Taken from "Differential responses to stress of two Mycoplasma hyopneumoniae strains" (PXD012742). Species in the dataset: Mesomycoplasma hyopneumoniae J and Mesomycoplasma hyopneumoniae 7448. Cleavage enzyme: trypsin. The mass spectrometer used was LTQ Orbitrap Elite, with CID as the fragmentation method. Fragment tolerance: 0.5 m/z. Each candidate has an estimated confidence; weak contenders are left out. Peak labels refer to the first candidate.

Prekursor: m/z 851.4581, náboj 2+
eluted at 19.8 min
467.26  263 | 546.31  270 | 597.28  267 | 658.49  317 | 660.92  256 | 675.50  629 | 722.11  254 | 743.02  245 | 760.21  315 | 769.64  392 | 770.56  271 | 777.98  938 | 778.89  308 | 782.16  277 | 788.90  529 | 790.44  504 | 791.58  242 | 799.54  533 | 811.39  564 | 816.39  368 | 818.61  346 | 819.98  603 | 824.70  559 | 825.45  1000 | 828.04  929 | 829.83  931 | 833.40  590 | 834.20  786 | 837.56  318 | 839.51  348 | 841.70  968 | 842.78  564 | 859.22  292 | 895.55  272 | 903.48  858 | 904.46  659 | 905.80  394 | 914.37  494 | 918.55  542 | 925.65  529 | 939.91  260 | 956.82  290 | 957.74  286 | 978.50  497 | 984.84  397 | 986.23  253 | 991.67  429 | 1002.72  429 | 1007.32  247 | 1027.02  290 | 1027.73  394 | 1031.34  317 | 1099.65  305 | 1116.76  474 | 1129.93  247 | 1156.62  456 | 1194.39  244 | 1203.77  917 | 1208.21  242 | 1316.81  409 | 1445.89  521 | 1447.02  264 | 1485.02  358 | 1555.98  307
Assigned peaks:
- y5, 546.31
- y6, 675.50
- b13++, 743.02
- y7, 790.44
- y7 M+1, 791.58
- b7, 799.54
- b8-NH3, 895.55
- y8, 903.48
- y9, 1002.72
- b9, 1027.73
- y10, 1116.76
- b10, 1156.62
- y11, 1203.77
- y12, 1316.81
- y13, 1445.89
- y13 M+1, 1447.02
- b13, 1485.02
- b14, 1555.98
Proposed peptide: KQEISNVLDESQIAK [0.99]
Error: +4.2 ppm
Bond coverage: 11 of 14
Taxon: Mesomycoplasma hyopneumoniae
Stretches of unproven order: K1-Q2, S11-I13